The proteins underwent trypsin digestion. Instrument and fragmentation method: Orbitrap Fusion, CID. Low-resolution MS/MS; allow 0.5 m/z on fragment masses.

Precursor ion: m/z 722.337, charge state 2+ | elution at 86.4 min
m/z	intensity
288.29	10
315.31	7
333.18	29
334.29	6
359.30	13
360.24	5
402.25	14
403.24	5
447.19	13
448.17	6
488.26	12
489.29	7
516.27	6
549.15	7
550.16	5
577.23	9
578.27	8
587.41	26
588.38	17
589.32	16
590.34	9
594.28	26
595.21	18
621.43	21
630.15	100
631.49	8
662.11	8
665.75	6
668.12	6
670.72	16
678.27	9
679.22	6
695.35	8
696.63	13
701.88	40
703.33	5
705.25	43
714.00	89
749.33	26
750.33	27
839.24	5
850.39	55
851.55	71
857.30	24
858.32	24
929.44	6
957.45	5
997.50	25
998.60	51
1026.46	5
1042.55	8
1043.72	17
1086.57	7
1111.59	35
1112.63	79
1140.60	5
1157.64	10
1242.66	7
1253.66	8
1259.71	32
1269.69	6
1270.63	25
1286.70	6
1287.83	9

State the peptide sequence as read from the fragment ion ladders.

The precursor m/z of 722.337 at charge 2+ translates to a neutral mass of 1442.659 Da.

y series, read from the C-terminus, starting from water plus a proton (19.018):
y2 288.29: +269.27 = a gap, perhaps L/I + R
y3 359.30: +71.01 = A
y4 488.26: +128.96 = E
y5 589.32: +101.06 = T
y6 749.33: +160.01 = C(+57.02)
y7 850.39: +101.06 = T
y8 997.50: +147.11 = F
y9 1111.59: +114.09 = N
From the end of the y ladder to the whole peptide (MH+): 332.08 = a stretch that the mass alone does not identify

b ions in order from the N-terminus, measured from a proton (1.007):
b ion 333.18: +332.17 = a stretch that the mass alone does not identify
b ion 447.19: +114.01 = N
b ion 594.28: +147.09 = F
b ion 695.35: +101.07 = T
b ion 1269.69: +574.34 = a stretch that the mass alone does not identify
Beyond the last b ion, up to the whole peptide (MH+, less water): 155.97 = R

From b 1269.69, y 288.29 and the neutral mass: 113.31 = L/I

What the steps support is <332.17>NFTC(+57.02)TEALR; they leave the rest open. Each L may be isoleucine.

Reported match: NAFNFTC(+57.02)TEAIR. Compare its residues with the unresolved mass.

Gap 332.17 -> NAF (332.148)
Peptide mass: 1442.661 Da (calculated).

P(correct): 0.99
Annotation:
288.29 → y2 +IR
359.30 → y3 +A
488.26 → y4 +E
589.32 → y5 +T
749.33 → y6 +C(+57.02)
850.39 → y7 +T
997.50 → y8 +F
1111.59 → y9 +N
630.15 → y10^2+ +F
333.18 → b3 +NAF
447.19 → b4 +N
594.28 → b5 +F
695.35 → b6 +T
1269.69 → b11
577.23 → b5-NH3
678.27 → b6-NH3